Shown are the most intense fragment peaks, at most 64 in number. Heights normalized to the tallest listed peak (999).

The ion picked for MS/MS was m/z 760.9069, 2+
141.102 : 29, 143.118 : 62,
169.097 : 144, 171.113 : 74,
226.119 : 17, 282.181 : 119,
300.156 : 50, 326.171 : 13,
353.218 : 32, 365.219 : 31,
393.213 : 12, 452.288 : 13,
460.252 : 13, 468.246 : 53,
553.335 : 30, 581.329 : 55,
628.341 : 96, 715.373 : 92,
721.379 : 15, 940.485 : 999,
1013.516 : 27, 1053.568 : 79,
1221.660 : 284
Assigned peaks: 460.252 y(6), 628.341 y(8) +PA, 715.373 y(9) +S, 940.485 y(11) +PQ, 1053.568 y(12) +L, 1221.660 y(14) +PA, 171.113 b(2) +AV, 300.156 b(3) +E, 468.246 b(5) +PA, 581.329 b(6) +L, 143.118 a(2), 553.335 a(6), 141.102 int PA-CO, 169.097 int PA, 226.119 int PQ, 282.181 int PAL, 326.171 int VEP
Match: AVEPALPQSPAGGAGAK
Reliability: good
Modifications: none | Chemical formula: C66H109N19O22 | Precursor error: -0.1 ppm | Explained intensity: 94% | Bond coverage: 7 of 16 | Source protein: Ribosome biogenesis protein SLX9 homolog (Slx9, P58468) | Position in protein: 30-46 | Organism: Mus musculus

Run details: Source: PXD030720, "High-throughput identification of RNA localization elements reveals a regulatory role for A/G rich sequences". The sample material stems from Mus musculus. Recorded for this sample: material: RNA pull-down eluate from differentiated neuronal cell lysate; extract: desthiobiotinylated RNA affinity purification. The proteins were cleaved with trypsin. Spectra were acquired on Q Exactive HF. Fragment m/z values are singly charged equivalents where a charge could be assigned, and as recorded otherwise.